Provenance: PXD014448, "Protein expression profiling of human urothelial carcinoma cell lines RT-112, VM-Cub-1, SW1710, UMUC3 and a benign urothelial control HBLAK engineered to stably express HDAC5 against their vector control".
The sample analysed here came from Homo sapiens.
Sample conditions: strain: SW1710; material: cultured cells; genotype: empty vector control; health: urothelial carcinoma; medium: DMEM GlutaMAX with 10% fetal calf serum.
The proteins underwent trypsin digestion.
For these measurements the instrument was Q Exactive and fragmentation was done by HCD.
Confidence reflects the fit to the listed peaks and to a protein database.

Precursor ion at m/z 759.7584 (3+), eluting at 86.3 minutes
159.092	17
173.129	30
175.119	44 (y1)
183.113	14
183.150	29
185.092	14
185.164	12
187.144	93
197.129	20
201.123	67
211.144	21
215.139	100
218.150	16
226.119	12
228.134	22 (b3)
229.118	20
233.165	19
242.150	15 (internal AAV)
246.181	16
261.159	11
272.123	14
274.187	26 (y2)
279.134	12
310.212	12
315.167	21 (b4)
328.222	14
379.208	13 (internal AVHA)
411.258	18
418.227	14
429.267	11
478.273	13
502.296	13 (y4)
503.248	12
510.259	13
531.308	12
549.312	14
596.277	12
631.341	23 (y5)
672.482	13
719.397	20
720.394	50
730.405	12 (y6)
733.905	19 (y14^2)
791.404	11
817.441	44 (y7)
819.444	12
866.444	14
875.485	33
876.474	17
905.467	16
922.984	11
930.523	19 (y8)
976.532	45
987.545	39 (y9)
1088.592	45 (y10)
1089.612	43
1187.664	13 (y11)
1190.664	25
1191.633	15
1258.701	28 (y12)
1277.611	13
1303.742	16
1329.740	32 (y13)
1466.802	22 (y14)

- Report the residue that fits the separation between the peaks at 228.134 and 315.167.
  Spacing 87.033 -> serine (S), residue mass 87.032.

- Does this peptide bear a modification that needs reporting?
  No, there is none to report.

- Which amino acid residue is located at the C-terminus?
  Arginine [R].

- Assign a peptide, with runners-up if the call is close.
  AGVSNIVAVHAAVTGLSVEEVVR
Assignment confidence: very strong

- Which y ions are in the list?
  y1, y2, y4, y5, y6, y7, y8, y9, y10, y11, y12, y13 and y14.

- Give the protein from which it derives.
  Tryptophan--tRNA ligase, mitochondrial (WARS2, Q9UGM6), residues 270 to 292.